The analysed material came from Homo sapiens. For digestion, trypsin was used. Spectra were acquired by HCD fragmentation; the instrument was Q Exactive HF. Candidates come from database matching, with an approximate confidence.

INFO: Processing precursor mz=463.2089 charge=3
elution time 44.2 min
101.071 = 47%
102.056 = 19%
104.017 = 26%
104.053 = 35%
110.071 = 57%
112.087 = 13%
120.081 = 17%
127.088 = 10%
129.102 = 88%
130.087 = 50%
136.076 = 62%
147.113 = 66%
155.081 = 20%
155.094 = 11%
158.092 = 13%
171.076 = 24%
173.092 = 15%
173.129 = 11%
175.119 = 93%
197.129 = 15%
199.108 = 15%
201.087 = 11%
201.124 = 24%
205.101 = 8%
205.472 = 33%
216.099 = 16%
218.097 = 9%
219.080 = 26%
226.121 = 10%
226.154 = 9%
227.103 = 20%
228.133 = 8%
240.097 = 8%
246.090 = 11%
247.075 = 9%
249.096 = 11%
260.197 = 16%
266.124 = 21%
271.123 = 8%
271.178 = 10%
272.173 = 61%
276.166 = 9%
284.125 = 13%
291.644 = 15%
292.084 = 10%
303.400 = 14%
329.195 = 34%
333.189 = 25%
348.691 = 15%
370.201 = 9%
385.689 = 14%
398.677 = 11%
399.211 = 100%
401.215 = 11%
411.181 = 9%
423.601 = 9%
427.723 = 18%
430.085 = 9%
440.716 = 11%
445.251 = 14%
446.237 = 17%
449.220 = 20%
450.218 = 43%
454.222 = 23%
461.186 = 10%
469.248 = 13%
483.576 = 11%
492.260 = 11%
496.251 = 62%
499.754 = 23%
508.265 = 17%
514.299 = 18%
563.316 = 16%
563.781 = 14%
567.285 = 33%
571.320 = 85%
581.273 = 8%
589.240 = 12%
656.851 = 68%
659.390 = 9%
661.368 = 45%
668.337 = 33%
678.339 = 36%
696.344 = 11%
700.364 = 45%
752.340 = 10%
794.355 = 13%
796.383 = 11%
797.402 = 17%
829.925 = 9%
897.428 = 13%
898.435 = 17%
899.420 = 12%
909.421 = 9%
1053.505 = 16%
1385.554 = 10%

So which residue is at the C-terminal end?
Arginine (R)

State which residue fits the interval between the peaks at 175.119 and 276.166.
Gap 101.047: threonine (T), residue mass 101.048.

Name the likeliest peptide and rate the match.
C[Propionamide]ASQAGMTAYGTR
ID confidence: very high, 99%

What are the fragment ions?
175.119  y_1
276.166  y_2
333.189  y_3
496.251  y_4
567.285  y_5
668.337  y_6
246.090  b_2
461.186  b_4
589.240  b_6
158.092  y_1-NH3
909.421  y_9-H2O
218.097  a_2
101.071  immonium Q
104.053  immonium M
112.087  immonium R-NH3
136.076  immonium Y

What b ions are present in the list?
b2, b4 and b6.